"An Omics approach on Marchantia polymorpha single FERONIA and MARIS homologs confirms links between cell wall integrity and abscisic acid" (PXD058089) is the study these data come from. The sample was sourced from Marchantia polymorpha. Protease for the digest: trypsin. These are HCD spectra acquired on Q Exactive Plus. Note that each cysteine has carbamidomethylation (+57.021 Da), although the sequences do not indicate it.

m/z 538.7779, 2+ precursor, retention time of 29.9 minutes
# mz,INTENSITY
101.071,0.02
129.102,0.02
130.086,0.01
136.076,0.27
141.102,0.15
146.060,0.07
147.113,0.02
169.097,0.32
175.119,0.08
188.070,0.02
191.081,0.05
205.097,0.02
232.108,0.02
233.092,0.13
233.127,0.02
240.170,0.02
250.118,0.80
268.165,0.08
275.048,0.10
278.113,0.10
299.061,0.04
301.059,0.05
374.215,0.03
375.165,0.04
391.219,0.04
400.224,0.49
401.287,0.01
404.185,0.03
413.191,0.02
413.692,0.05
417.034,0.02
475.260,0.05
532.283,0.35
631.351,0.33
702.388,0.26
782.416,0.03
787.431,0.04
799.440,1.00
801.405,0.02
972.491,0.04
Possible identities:
* NYPAVGTAQR, probability 99%
Calculated mass: 1075.5411 Da
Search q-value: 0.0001
Observed mass: 1075.541 Da
What each peak is: imm(Q) (101.071), imm(Y) (136.076), int(PA-CO) (141.102), int(PA) (169.097), y1 (175.119), a2 (250.118), int(PAV) (268.165), b2 (278.113), y3 (374.215), b3 (375.165), y8-H2O^2+ (391.219), y8^2+ (400.224), y4 (475.260), y5 (532.283), y6 (631.351), y7 (702.388), y8-NH3 (782.416), y8 (799.440)